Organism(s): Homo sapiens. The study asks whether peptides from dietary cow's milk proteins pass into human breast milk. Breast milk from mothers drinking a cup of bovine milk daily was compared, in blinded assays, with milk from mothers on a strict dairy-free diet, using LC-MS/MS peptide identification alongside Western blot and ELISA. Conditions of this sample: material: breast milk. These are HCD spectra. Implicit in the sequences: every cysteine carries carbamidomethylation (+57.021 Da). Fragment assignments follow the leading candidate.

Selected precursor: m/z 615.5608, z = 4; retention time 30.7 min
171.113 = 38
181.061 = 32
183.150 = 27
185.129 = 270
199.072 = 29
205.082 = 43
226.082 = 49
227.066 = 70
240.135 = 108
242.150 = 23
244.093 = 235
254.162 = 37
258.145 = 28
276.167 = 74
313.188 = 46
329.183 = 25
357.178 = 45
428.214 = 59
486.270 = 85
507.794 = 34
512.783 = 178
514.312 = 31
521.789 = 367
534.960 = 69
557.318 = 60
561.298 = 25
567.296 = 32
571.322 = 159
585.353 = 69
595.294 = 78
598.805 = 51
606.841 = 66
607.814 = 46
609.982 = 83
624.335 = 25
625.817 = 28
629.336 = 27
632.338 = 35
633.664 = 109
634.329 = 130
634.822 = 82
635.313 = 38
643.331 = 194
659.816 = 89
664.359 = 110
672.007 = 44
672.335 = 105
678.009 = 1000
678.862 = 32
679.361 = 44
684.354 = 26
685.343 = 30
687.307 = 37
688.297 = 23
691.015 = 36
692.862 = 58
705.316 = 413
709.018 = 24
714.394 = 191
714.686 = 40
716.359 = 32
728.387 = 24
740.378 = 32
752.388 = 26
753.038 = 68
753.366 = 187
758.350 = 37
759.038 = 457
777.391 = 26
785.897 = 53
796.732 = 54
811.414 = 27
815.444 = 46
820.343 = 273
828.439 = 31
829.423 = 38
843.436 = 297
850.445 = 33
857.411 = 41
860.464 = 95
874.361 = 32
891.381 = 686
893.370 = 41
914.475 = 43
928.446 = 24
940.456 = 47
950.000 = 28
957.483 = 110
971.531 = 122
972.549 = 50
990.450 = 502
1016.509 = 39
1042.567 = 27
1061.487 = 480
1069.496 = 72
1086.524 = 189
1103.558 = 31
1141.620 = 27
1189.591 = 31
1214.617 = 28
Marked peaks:
int(AV) 171.11
b2+ 185.13
y2+ 205.08
int(EK-H2O) 240.14
int(IQ) 242.15
int(QD) 244.09
int(PR) 254.16
int(EK) 258.15
b3+ 313.19
int(EKA) 329.18
int(IQD) 357.18
b4+ 428.21
int(PRLF) 514.31
int(PRLFA) 585.35
y11++ 595.29
y12++ 659.82
y18+++ 678.01
y6-H2O+ 687.31
y6-NH3+ 688.30
y6+ 705.32
int(PRLFAE) 714.39
y19+++ 716.36
b20+++ 752.39
y20+++ 759.04
y21+++ 796.73
y7+ 820.34
y8-NH3+ 874.36
y8+ 891.38
y9+ 990.45
y18++ 1016.51
y10+ 1061.49
y11+ 1189.59
Sequence: AIQDPRLFAEEKAVADTRDQAD [0.98]
Modifications: none
Mass error: +2.1 ppm
Protein: Polymeric immunoglobulin receptor (PIGR, P01833)
Position in protein: 598-619
Species: Homo sapiens